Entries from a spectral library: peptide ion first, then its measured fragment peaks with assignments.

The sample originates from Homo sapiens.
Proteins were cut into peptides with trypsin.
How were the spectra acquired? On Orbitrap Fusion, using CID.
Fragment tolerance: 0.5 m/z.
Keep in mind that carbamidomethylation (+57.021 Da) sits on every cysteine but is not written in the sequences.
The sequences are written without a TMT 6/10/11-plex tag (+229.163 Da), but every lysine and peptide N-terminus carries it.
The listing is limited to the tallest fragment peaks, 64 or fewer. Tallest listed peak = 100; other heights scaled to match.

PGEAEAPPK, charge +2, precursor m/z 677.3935
230.2 15
248.2 3
359.3 1
375.2 2
376.2 46 y1
377.2 2 y1 iso1
384.2 5 b2
455.2 2 y2-H2O
473.3 19 y2
474.3 2 y2 iso1
483.5 3
484.6 1
485.3 9 a3
513.3 50 b3
514.4 3
552.5 6 y3-H2O
556.3 3 a4
569.6 7
570.4 92 y3
571.4 10 y3 iso1
584.3 21 b4
585.2 2 b4 iso1
598.5 9
599.1 3
622.5 3
623.5 4 y4-H2O
624.2 2
641.4 51 y4
642.4 7 y4 iso1
645.4 2
654.2 1
655.2 2
656.2 2
667.2 1
668.4 22 parent-H2O++
685.5 9 a5
712.6 6
713.4 75 b5
714.6 4 b5 iso1
740.2 1
752.5 4 y5-H2O
756.4 8 a6
766.5 2
770.5 14 y5
783.3 2
784.5 100 b6
802.3 2
841.6 38 y6
842.9 2
881.5 7 b7
899.5 2
970.6 4 y7
977.5 2
996.5 3
1027.6 5 y8
1106.5 2
1124.6 19
1125.6 3
1178.6 4
1179.7 2
1195.7 27
1196.7 39
1197.7 11
1198.7 11
ID confidence: 0.99